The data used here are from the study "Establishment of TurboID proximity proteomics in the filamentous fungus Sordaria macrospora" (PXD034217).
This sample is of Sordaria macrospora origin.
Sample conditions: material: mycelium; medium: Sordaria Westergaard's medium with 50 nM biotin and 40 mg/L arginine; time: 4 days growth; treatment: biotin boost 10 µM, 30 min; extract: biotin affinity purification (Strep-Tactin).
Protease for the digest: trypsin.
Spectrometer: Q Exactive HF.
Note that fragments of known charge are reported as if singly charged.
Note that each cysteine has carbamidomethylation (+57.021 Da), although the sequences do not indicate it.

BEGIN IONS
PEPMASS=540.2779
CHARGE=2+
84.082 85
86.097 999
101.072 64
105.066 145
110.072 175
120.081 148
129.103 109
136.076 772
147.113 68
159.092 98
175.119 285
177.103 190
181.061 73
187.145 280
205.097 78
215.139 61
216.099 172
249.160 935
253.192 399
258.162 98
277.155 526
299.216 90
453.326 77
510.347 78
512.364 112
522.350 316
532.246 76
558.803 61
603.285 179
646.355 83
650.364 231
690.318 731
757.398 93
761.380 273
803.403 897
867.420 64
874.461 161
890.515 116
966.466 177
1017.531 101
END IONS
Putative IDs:
#1 IYLSANS[Formyl]GAR - 85%
#2 other - 15%
Modifications: formylation on S7 | Formula: C46H74N14O16 | Monoisotopic mass: 1078.5407 Da | Error: +0.5 ppm | Backbone bonds with an ion: 6 of 9 | Protein's organism: Sordaria macrospora | Precursor neutral mass: 1078.541 Da | Residues the ladder does not order: N6-A9
What each peak is:
imm(L/I)	86.10
imm(Y)	136.08
y1	175.12
a2	249.16
b2	277.16
y5	532.25
y6	603.29
y7	690.32
y8	803.40
y9	966.47